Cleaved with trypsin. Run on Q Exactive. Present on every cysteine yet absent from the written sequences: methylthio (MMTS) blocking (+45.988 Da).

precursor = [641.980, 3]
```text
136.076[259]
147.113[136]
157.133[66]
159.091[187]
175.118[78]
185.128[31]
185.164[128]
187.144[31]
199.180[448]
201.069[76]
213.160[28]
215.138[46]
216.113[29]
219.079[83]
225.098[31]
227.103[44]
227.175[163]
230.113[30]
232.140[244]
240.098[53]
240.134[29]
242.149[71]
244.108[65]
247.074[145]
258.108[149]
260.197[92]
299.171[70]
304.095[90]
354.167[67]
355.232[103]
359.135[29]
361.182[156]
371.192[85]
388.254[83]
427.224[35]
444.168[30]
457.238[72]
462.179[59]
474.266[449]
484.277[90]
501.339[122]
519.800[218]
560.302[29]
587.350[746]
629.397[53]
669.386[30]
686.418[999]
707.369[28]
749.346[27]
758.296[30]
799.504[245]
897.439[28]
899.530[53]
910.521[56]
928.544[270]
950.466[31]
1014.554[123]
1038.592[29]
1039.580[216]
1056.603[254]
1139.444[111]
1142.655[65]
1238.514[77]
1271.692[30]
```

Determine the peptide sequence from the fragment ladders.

Neutral mass 1922.918 Da (precursor m/z 641.980, 3+).

y ladder from the C-terminus, baseline water + proton = 19.018:
y1 175.118: +156.100 = R
y2 232.140: +57.022 = G
y3 361.182: +129.042 = E
y4 474.266: +113.084 = L/I
y5 587.350: +113.084 = L/I
y6 686.418: +99.068 = V
y8 899.530: +213.112 = a gap that fits G + R, or N + V (order open)
y9 1014.554: +115.024 = D
y10 1142.655: +128.101 = K
y11 1271.692: +129.037 = E
From the final y ion to the full peptide (MH+): 652.23 = residues not identified by this step

Beginning at a proton (1.007), read the b ions from the N-terminus:
b2 247.074: +246.067 = a gap that fits C(+45.99) + P, or D + M (order open)
b3 304.095: +57.021 = G
b(n) 1139.444: +835.349 = residues not identified by this step
b(n) 1238.514: +99.070 = V

b 304.095 plus y 1271.692 differs from the neutral mass plus two protons by 349.15 = a gap that fits W + Y (order open)
b 1139.444 plus y 899.530 differs from the neutral mass plus two protons by 114.04 = N

From these steps alone: [246.067 Da]G[349.15 Da]EKDNVVLLEGR. L stands for leucine or isoleucine, which have the same mass.

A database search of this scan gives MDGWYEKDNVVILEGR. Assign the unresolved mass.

The gap of 246.067 is MD, calculated 246.067.
The gap of 349.15 is WY, calculated 349.143.
Calculated mass 1922.920 Da; observed 1922.918 Da.

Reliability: secure
Annotated peaks: {"Y immonium": 136.08, "W immonium": 159.09, "y(1)": 175.12, "int VI-CO": 185.16, "int IL-CO": 199.18, "int VI": 213.16, "int GW-CO": 216.11, "a(2)": 219.08, "int IL": 227.18, "y(2)": 232.14, "int GW": 244.11, "b(2)": 247.07, "b(3)": 304.10, "int DGW": 359.14, "y(3)": 361.18, "y(4)-NH3": 457.24, "y(4)": 474.27, "y(5)": 587.35, "y(6)-NH3": 669.39, "y(6)": 686.42, "y(8)": 899.53, "y(9)": 1014.55, "b(9)": 1139.44, "y(10)": 1142.66, "b(10)": 1238.51, "y(11)": 1271.69}